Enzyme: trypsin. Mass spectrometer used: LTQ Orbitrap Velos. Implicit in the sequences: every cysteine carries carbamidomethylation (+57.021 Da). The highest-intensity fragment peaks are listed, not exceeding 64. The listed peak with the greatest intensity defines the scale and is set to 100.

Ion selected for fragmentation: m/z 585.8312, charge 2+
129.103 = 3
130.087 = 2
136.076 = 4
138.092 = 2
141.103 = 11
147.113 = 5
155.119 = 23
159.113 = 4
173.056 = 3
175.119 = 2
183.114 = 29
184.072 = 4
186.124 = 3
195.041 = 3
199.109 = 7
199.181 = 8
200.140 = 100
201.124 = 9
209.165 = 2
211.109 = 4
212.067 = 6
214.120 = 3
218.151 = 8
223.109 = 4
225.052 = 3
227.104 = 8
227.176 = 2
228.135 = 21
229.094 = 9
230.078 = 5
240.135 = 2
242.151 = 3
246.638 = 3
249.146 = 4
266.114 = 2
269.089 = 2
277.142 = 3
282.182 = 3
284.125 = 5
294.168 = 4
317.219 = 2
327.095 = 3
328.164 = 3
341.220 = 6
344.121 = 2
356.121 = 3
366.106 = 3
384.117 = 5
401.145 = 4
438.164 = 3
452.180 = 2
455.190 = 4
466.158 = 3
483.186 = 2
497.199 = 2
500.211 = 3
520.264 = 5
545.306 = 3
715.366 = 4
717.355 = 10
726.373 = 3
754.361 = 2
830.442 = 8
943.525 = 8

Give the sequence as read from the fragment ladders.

The precursor ion at m/z 585.8312 carries charge 2+, so its neutral mass is 1169.648 Da.

y ladder as read from the C-terminus, with water plus a proton (19.018) as the base:
y1 147.113: +128.095 = K
y2 218.151: +71.038 = A
y3 317.219: +99.068 = V
y5 545.306: +228.087 = a gap that fits M + P, or N + N (order open)
y7 717.355: +172.049 = a gap that fits D + G (order open)
y8 830.442: +113.087 = L/I
y9 943.525: +113.083 = L/I
Delta mass, final y ion to intact peptide (MH+): 227.13 = a gap that fits A + R, or L/I + N, or Q + V (order open)

b series, N-terminal end first, starting from the mass of a proton (1.007):
b2 228.135: +227.128 = a gap that fits A + R, or L/I + N, or Q + V (order open)
b3 341.220: +113.085 = L/I

From these steps alone: [227.128 Da]LL[172.049 Da][228.087 Da]VAK. Each L may be isoleucine.

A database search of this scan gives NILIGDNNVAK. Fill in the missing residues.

Gap 227.128 -> NI (227.127)
Gap 172.049 -> GD (172.048)
Gap 228.087 -> NN (228.086)
Peptide mass: 1169.640 Da (calculated).

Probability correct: 0.99
Ions assigned: a2 (200.140); b2 (228.135); y7 (717.355); y2-17 (201.124); internal-NN (229.094); y9 (943.525); internal-IL-28 (199.181); y8 (830.442); y2 (218.151); b3 (341.220); internal-DN (230.078); y1 (147.113); internal-GDNN (401.145); b2-17 (211.109); internal-NV-28 (186.124); internal-GD (173.056); y1-18 (129.103); y5 (545.306); internal-NV (214.120); internal-NNV (328.164); y3 (317.219); internal-IL (227.176); y1-17 (130.087); internal-DNN (344.121)